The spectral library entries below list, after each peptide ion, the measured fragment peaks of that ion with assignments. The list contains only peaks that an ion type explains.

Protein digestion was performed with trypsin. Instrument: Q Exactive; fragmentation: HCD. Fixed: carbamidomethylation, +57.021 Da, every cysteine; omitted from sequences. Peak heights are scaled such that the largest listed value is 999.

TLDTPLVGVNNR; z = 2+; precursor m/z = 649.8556
<pre>
[1084.574:287] (y10+)
[1066.550:47] (y10-H2O+)
[969.545:130] (y9+)
[868.498:832] (y8+)
[851.467:57] (y8-NH3+)
[771.445:134] (y7+)
[658.363:300] (y6+)
[559.294:431] (y5+)
[434.752:41] (y8++)
[431.211:41] (b4+)
[403.203:48] (y3+)
[386.179:48] (y3-NH3+)
[330.165:224] (b3+)
[312.191:37] (int TPL)
[310.213:42] (int PLV)
[215.139:276] (b2+)
[187.144:999] (a2+)
[175.121:94] (y1+)
</pre>
Est. probability: 99%

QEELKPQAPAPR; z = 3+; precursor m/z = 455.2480
<pre>
[736.409:754] (y7+)
[639.353:165] (y6+)
[511.299:371] (y5+)
[482.223:172] (b4-H2O+)
[449.241:146] (parent-H2O+++)
[440.261:999] (y4+)
[432.754:147] (y8++)
[369.139:215] (b3-H2O+)
[368.707:145] (y7++)
[343.208:125] (y3+)
[297.155:109] (int PQA)
[272.170:212] (y2+)
[255.145:248] (y2-NH3+)
[242.185:71] (int LK)
[241.081:251] (b2-NH3+)
[240.096:193] (b2-H2O+)
[230.114:80] (a2+)
[226.154:96] (int KP)
[226.118:266] (int PQ)
[220.633:129] (y4++)
[198.122:90] (int PQ-CO)
[175.119:335] (y1+)
[169.097:99] (int AP)
[141.102:70] (int AP-CO)
[112.087:64] (imm. R-NH3)
[102.055:214] (imm. E)
[101.071:188] (a1+)
</pre>
Est. probability: 99%

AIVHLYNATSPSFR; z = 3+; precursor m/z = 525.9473
<pre>
[882.470:151] (b8+)
[811.436:327] (b7+)
[697.398:179] (b6+)
[694.357:382] (y6+)
[593.303:995] (y5+)
[534.337:284] (b5+)
[506.273:999] (y4+)
[421.254:327] (b4+)
[409.218:411] (y3+)
[393.260:188] (a4+)
[350.218:194] (int IVH)
[305.160:173] (y2-NH3+)
[253.639:340] (y4++)
[251.152:207] (int HL)
[235.107:127] (int SF)
[207.112:208] (int SF-CO)
[185.128:262] (b2+)
[185.092:164] (int SP)
[175.119:537] (y1+)
[158.092:211] (y1-NH3+)
[157.133:697] (a2+)
[136.076:744] (imm. Y)
[120.081:700] (imm. F)
[110.072:741] (imm. H)
</pre>
Est. probability: 99%

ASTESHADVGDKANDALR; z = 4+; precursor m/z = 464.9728
<pre>
[1244.615:127] (y12+)
[1173.592:110] (y11+)
[959.487:221] (y9+)
[787.439:225] (y7+)
[734.855:110] (y14++)
[659.347:999] (y6+)
[622.820:229] (y12++)
[588.310:660] (y5+)
[587.308:101] (y11++)
[529.784:242] (y10++)
[490.242:132] (y14+++)
[480.251:226] (y9++)
[474.266:330] (y4+)
[461.233:93] (y13+++)
[411.162:164] (int SHAD)
[394.224:153] (y7++)
[359.240:608] (y3+)
[324.130:319] (int HAD)
[175.119:529] (y1+)
[159.076:312] (b2+)
[158.092:120] (y1-NH3+)
[131.082:269] (a2+)
</pre>
Est. probability: 99%